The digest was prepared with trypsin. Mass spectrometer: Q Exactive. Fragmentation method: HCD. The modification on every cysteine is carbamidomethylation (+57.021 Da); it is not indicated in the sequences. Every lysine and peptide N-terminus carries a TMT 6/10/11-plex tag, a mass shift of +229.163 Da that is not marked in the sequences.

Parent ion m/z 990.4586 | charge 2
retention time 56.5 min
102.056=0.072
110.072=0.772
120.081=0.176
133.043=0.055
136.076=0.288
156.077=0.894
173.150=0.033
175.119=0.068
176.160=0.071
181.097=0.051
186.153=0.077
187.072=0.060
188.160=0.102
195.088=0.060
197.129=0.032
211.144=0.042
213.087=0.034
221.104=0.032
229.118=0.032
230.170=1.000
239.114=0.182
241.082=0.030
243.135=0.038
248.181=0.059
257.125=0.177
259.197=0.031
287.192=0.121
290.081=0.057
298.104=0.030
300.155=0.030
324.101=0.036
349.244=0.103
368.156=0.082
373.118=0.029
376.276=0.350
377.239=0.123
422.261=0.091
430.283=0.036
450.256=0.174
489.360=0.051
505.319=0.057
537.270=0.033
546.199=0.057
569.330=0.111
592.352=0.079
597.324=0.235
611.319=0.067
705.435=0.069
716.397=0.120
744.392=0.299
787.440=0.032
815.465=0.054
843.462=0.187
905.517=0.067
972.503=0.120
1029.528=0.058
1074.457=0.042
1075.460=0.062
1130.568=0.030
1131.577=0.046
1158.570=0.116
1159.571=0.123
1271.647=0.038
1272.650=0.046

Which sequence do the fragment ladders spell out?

Precursor at m/z 990.4586 and 2+, hence neutral mass 1978.903 Da.

y ladder as read from the C-terminus, with water plus a proton (19.018) as the base:
y1 156.077: +137.059 = H
y2 257.125: +101.048 = T
y4 546.199: +289.074 = maybe C(+57.02) + E; order not shown
From the last y ion to the whole peptide (MH+): 1433.71 = a gap of unknown composition

In the b series, reading runs from the N-terminus and begins at a proton (1.007):
b1 287.192: +286.185 = G with the terminal +229.16
b2 450.256: +163.064 = Y
b3 597.324: +147.068 = F
b4 744.392: +147.068 = F
b5 843.462: +99.070 = V
b6 972.503: +129.041 = E
b7 1029.528: +57.025 = G
b8 1158.570: +129.042 = E
b9 1271.647: +113.077 = L/I

Across the two ladders, b 1271.647 to the complement of y 546.199: 163.07 = Y

Sequence with mass gaps: GYFFVEGELY[gap 289.074]TH. L is written for L/I.

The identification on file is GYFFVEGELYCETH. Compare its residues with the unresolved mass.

- C[Carbamidomethyl]E: calculated 289.073, observed 289.074
Whole peptide: calculated 1978.897 Da, measured 1978.903.

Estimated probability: 0.99
Annotated peaks: immonium E (102.056); immonium H (110.072); immonium F (120.081); immonium C(cam) (133.043); immonium Y (136.076); y1 (156.077); int. EG (187.072); int. VE (229.118); cleaved tag (230.170); y2-H2O (239.114); int. EL (243.135); y2 (257.125); a1 (259.197); b1 (287.192); int. CE (290.081); int. GEL (300.155); int. YC (324.101); y3-H2O (368.156); a2 (422.261); b2 (450.256); y4 (546.199); a3 (569.330); b3 (597.324); a4 (716.397); b4 (744.392); a5 (815.465); b5 (843.462); b6 (972.503); b7 (1029.528); a8 (1130.568); b8 (1158.570); b8 isotope (1159.571); b9 (1271.647); b9 isotope (1272.650)